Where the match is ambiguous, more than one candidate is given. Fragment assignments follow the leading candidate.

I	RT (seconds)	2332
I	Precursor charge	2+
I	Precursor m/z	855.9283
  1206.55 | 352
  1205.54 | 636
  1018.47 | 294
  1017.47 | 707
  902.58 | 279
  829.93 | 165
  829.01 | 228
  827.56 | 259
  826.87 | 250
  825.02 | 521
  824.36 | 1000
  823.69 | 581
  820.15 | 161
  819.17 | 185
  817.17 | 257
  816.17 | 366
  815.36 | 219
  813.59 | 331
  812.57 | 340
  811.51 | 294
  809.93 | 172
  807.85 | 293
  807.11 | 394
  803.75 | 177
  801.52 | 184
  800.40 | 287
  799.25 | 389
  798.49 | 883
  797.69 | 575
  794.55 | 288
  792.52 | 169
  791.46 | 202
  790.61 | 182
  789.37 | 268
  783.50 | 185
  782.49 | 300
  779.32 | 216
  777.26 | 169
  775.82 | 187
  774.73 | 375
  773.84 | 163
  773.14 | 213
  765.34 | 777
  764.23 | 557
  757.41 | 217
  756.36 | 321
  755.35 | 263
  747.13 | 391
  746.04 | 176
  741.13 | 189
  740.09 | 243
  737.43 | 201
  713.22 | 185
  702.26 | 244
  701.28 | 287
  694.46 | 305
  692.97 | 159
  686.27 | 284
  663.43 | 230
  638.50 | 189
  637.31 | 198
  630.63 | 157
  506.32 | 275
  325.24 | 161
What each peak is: y4 at 506.32, y5 at 637.31, b6 at 686.27, y6 at 694.46, b7-H2O at 755.35, b14^2+ at 765.34, y7-H2O at 791.46, y14^2+ at 798.49, b8 at 902.58, b9 at 1017.47, b9 iso1 at 1018.47, b11 at 1205.54, b11 iso1 at 1206.55
Leading candidate: DKSRAKSEDGMPVKY [near certain]
Modified residues: none
Calculated mass: 1709.8407 Da
Matched intensity: 28%
Cleavages seen: 7 of 14
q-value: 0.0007
From protein: N-terminal acetyltransferase A complex subunit nat1 (nat1, O74985)

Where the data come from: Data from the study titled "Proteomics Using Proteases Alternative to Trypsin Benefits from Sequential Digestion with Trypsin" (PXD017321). Origin (species): Schizosaccharomyces pombe OY26. Sample conditions: strain: oy26; material: whole cell lysate; extract: in-gel digest with AspN. Protease for the digest: Asp-N. Which instrument and fragmentation? LTQ Orbitrap Elite and CID. Low-resolution MS/MS; allow 0.5 m/z on fragment masses.